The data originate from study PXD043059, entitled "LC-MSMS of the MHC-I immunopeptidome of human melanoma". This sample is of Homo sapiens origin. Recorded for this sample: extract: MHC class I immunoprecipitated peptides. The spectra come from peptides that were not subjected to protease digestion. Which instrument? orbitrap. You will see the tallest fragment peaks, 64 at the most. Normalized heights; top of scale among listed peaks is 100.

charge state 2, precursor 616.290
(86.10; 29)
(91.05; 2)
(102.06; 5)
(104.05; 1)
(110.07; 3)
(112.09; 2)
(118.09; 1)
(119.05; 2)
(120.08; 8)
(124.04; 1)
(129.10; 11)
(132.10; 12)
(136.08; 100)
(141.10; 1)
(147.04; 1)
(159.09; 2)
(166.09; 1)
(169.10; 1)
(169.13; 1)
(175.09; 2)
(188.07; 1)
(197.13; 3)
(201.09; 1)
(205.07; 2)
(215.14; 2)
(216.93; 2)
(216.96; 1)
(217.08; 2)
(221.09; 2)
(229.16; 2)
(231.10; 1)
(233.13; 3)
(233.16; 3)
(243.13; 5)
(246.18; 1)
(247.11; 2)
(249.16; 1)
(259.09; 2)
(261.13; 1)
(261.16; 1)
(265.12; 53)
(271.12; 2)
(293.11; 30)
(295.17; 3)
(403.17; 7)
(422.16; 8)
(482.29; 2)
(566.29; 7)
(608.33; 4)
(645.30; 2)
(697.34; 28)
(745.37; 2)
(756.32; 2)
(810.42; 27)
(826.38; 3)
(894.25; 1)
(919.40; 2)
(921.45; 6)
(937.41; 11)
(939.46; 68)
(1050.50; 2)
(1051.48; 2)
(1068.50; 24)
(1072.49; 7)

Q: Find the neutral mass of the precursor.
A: The value is 1230.565 Da, the product of (m/z − 1.00728) and 2.

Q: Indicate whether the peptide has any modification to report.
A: Negative.

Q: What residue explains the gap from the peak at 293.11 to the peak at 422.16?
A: The spacing comes out at 129.05. That corresponds to glutamate (E), residue mass 129.04.

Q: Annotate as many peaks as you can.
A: y1 +I 132.10, y2 +Y 295.17, y4 +RD 566.29, y5 +M 697.34, y6 +I 810.42, y7 +E 939.46, y8 +E 1068.50, b2 +YE 293.11, b3 +E 422.16, b7 937.41, y7-H2O 921.45, y8-H2O 1050.50, y8-NH3 1051.48, b7-H2O 919.40, a2 265.12, internal EI-CO 215.14, internal EE-CO 231.10, internal EI 243.13, internal EE 259.09, imm. L/I 86.10, imm. E 102.06, imm. M 104.05, imm. R-NH3 112.09, imm. Y 136.08

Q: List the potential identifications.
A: YEEIMRDYI (prob. 0.99)

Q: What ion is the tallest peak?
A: Peak at m/z 136.08, assigned imm. Y: the immonium ion of tyrosine.

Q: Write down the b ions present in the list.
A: b2, b3 and b7.

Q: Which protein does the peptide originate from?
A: Nucleolar transcription factor 1 (UBTF, P17480), residues 256 to 264.